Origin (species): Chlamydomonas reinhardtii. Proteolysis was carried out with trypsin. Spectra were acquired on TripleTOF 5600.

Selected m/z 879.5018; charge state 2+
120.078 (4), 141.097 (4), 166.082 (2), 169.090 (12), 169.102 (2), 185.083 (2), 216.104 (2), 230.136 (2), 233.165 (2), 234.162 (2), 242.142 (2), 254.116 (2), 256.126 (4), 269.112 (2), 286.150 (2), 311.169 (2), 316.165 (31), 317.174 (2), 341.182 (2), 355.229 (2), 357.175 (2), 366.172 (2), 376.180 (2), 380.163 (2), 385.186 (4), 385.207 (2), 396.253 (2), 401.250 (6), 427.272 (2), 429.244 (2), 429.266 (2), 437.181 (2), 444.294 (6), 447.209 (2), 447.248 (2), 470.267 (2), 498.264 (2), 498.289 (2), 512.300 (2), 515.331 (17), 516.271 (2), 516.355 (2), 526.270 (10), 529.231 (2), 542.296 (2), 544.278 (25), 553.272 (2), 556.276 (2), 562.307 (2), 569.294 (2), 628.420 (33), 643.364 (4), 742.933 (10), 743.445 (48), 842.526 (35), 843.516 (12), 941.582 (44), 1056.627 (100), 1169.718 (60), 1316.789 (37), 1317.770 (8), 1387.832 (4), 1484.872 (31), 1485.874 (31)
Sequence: SSVPAFLDVVDIAGLVR, probability 90%
Modifications: none | Formula: C80H132N20O24 | Error: +9.5 ppm | Bonds covered: 10 of 16 | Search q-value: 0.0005 | Neutral mass: 1756.989 Da | Stretches of unproven order: S1-V3, P4-A5, G14-R17
Fragment ions: 444.294: y_4, 515.331: y_5, 628.420: y_6, 743.445: y_7, 842.526: y_8, 941.582: y_9, 1056.627: y_10, 1169.718: y_11, 1316.789: y_12, 1484.872: y_14, 742.933: y_14(2+), 427.272: y_4-NH3, 256.126: b_3-H2O, 544.278: PAFLD internal, 120.078: imm F, 1485.874: y_14 isotope